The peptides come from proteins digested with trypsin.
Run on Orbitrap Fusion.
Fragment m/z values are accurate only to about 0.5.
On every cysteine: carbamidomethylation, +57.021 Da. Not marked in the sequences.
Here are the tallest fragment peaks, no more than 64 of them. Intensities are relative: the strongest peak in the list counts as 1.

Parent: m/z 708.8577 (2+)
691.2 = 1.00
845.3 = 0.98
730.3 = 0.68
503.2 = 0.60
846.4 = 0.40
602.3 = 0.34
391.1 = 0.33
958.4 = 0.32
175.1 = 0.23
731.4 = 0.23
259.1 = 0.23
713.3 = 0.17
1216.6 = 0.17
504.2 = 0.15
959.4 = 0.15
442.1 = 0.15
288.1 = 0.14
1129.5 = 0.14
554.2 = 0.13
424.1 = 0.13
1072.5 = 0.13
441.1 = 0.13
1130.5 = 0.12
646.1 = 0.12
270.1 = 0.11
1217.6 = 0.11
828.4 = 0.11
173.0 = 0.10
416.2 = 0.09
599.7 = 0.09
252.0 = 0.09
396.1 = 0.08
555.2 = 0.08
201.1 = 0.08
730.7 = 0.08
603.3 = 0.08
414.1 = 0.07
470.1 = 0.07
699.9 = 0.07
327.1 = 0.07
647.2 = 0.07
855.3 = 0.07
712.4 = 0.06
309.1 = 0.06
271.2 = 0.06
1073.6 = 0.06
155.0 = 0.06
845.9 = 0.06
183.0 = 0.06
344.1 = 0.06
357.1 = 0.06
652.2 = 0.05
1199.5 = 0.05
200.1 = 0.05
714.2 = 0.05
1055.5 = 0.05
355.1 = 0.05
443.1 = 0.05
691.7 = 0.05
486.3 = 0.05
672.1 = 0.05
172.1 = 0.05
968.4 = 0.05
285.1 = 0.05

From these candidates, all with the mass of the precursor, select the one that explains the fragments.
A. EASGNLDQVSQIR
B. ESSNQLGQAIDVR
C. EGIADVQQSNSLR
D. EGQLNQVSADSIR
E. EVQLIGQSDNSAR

The answer is A. b and y ions with a match: 12 for A, 1 for B, 5 for C, 3 for D and 4 for E.

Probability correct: 0.99
Matched peaks:
173.0	a2
175.1	y1
183.0	b2-H2O
201.1	b2
270.1	b3-H2O or y2-H2O
288.1	y2
327.1	b4-H2O
414.1	y7-H2O^2+
416.2	y3
441.1	b5-H2O
442.1	b5-NH3
443.1	b5-NH3 isotope
503.2	y4
504.2	y4 isotope
554.2	b6-H2O
599.7	y11-H2O^2+
602.3	y5
603.3	y5 isotope
699.9	prec-H2O^2+
712.4	y6-H2O
713.3	y6-NH3
714.2	y6-NH3 isotope
730.3	y6
828.4	y7-NH3
845.3	y7
958.4	y8
959.4	y8 isotope
1055.5	y9-NH3
1072.5	y9
1073.6	y9 isotope
1129.5	y10
1130.5	y10 isotope
1199.5	y11-NH3
1216.6	y11
1217.6	y11 isotope